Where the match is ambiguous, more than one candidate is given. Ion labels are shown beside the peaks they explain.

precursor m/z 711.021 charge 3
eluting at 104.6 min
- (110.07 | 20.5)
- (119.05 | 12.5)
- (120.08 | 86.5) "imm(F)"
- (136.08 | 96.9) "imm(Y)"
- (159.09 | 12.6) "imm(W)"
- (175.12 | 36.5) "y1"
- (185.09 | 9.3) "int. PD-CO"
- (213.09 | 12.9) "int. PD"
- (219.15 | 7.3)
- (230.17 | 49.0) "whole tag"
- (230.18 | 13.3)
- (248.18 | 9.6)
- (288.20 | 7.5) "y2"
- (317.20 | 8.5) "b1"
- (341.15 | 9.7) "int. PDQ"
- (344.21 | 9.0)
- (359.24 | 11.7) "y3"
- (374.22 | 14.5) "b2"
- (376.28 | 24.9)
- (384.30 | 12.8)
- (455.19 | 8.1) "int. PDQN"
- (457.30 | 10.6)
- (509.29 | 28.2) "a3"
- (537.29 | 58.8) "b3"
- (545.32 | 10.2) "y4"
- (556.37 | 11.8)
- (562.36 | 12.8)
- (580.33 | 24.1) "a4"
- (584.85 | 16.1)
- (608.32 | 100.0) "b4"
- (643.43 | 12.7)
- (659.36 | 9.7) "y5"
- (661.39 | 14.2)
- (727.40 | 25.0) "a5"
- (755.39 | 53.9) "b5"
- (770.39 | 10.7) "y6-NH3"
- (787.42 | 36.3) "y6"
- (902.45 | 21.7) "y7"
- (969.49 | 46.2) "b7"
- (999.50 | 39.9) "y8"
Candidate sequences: {"(+229.16)-SGYAFVDYPDQNWAIR": "99%"}
Chemical formula: C96[13C]4H140N23[15N]O28 | Calculated mass: 2130.0373 Da | Matched intensity: 82% | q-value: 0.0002 | From protein: Insulin-like growth factor 2 mRNA-binding protein 2 (IGF2BP2, Q9Y6M1) | Protein positions: 38-53 | Species: Homo sapiens | Order taken from the database: V6-D7

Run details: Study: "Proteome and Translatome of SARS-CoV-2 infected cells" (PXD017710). In terms of species, the sample is from Homo sapiens. Sample details: run type: fraction series; material: cells; fraction: 4. Digestion of the proteins employed trypsin. The measurements used Q Exactive HF as the mass spectrometer and HCD for fragmentation.